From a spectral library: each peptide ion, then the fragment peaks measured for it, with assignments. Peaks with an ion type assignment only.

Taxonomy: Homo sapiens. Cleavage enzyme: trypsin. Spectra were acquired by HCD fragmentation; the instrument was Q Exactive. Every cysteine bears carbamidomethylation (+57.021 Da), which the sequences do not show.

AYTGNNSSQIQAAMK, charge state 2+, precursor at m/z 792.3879
(129.104, 473) [y1-18]; (130.088, 175) [y1-17]; (136.077, 620) [imm Y]; (147.115, 413) [y1]; (159.079, 101) [TG internal]
(202.086, 58) [NS internal]; (207.115, 999) [a2]; (229.096, 81) [NN internal]; (235.110, 674) [b2]; (237.126, 55) [YT-28 internal]
(255.110, 53) [TGN-18 internal]; (265.122, 94) [YT internal]; (273.123, 153) [TGN internal]; (278.157, 403) [y2]; (318.147, 50) [b3-18]
(336.159, 184) [b3]; (349.196, 368) [y3]; (375.171, 87) [b4-18]; (387.164, 91) [TGNN internal]; (420.233, 538) [y4]
(489.213, 53) [b5-18]; (490.202, 53) [b5-17]; (531.266, 188) [y5-17]; (548.293, 486) [y5]; (604.244, 84) [b6-17]
(661.379, 321) [y6]; (666.825, 116) [y13-17(2+)]; (675.330, 56) [y13(2+)]; (691.281, 61) [b7-17]; (772.405, 77) [y7-17]
(783.383, 100) [parent-18(2+)]; (789.438, 173) [y7]; (876.472, 518) [y8]; (963.505, 473) [y9]; (1060.526, 72) [y10-17]
(1077.547, 291) [y10]; (1191.599, 137) [y11]; (1231.597, 78) [y12-17]; (1248.619, 298) [y12]; (1349.668, 150) [y13]
Confidence in the match: near certain, 99%

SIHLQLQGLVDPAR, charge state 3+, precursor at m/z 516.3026
(110.073, 205) [imm H]; (173.131, 113) [a2]; (175.121, 511) [y1]; (201.125, 112) [b2]; (338.187, 143) [b3]
(343.213, 999) [y3]; (458.243, 242) [y4]; (557.314, 290) [y5]; (579.331, 227) [b5]; (692.410, 119) [b6]
(727.416, 286) [y7]; (877.501, 174) [b8]
Confidence in the match: near certain, 99%

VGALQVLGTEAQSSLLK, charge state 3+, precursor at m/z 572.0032
(129.103, 999) [a2]; (130.088, 311) [y1-17]; (147.114, 695) [y1]; (157.099, 405) [b2]; (228.139, 345) [b3]
(242.153, 396) [GAL internal]; (260.202, 486) [y2]; (341.218, 311) [b4]; (452.253, 353) [b5-17]; (469.279, 630) [b5]
(547.346, 466) [y5]; (568.346, 432) [b6]; (658.364, 331) [y6-17]; (675.402, 450) [y6]; (746.440, 907) [y7]
(875.483, 303) [y8]; (1015.557, 511) [y10-18]; (1033.558, 670) [y10]; (1128.636, 349) [y11-18]
Confidence in the match: near certain, 99%

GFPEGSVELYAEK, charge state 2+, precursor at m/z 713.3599
(102.056, 53) [imm E]; (120.082, 390) [imm F]; (129.104, 234) [y1-18]; (130.088, 91) [y1-17]; (136.077, 235) [imm Y]
(147.115, 229) [y1]; (177.104, 450) [a2]; (199.110, 423) [PE-28 internal]; (205.100, 84) [b2]; (227.105, 517) [PE internal]
(258.149, 53) [y2-18]; (276.160, 66) [y2]; (342.208, 63) [VEL internal]; (347.198, 129) [y3]; (371.163, 56) [PEGS internal]
(510.265, 141) [y4]; (602.310, 124) [y11-18(2+)]; (602.804, 92) [y11-17(2+)]; (611.312, 999) [y11(2+)]; (623.348, 115) [y5]
(752.383, 146) [y6]; (851.457, 109) [y7]; (938.500, 93) [y8]; (995.518, 679) [y9]; (1106.547, 53) [y10-18]
(1124.569, 333) [y10]; (1221.626, 182) [y11]
Confidence in the match: near certain, 99%

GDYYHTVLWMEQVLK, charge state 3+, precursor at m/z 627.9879
(130.087, 208) [y1-17]; (136.077, 476) [imm Y]; (147.113, 226) [y1]; (159.093, 999) [imm W]; (173.058, 96) [b2]
(201.125, 115) [TV internal]; (258.110, 99) [EQ internal]; (260.199, 181) [y2]; (300.168, 79) [y5-17(2+)]; (339.169, 119) [EQV-18 internal]
(357.180, 87) [EQV internal]; (359.269, 152) [y3]; (389.155, 168) [MEQ internal]; (458.739, 134) [y7-17(2+)]; (470.300, 89) [y4-17]
(487.326, 144) [y4]; (608.251, 101) [a5]; (616.372, 381) [y5]; (636.246, 130) [b5]; (683.363, 166) [y11-18(2+)]
(737.287, 205) [b6]; (747.409, 559) [y6]; (818.358, 250) [b7-18]; (836.365, 286) [b7]; (931.442, 105) [b8-18]
(933.505, 433) [y7]; (949.449, 318) [b8]
Confidence in the match: near certain, 99%